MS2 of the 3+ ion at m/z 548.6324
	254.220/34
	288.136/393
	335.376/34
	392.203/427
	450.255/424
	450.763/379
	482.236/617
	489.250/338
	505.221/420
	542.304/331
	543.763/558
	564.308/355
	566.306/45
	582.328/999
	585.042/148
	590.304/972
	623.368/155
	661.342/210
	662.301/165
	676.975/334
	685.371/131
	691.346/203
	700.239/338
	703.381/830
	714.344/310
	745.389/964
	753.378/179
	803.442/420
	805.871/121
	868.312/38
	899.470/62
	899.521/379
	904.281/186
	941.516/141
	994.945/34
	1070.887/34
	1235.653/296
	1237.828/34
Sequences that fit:
* KAPGVEYPVLTPNMK (highly likely)
Modified residues: none
Molecular formula: C75H122N18O21S
Monoisotopic mass: 1642.8753 Da
Explained intensity: 49%
Cleavages seen: 6 of 14
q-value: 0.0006
Protein match: hydroxymethylglutaryl-CoA lyase (CHLRE_12g485550v5, A0A2K3D1S8)
Protein's organism: Chlamydomonas reinhardtii
Fragment ions:
m/z 392.203: y3
m/z 450.255: y8(2+)
m/z 489.250: y4
m/z 564.308: b6-H2O
m/z 582.328: b6
m/z 590.304: y5
m/z 685.371: y6-H2O
m/z 703.381: y6
m/z 745.389: b7
m/z 941.516: b9
m/z 1235.653: b12-NH3

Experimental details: In terms of species, the sample is from Chlamydomonas reinhardtii. The sample: material: purified mitochondria; extract: immunoprecipitation eluate. The protein sample was treated with trypsin for digestion. Instrument of acquisition: Q Exactive.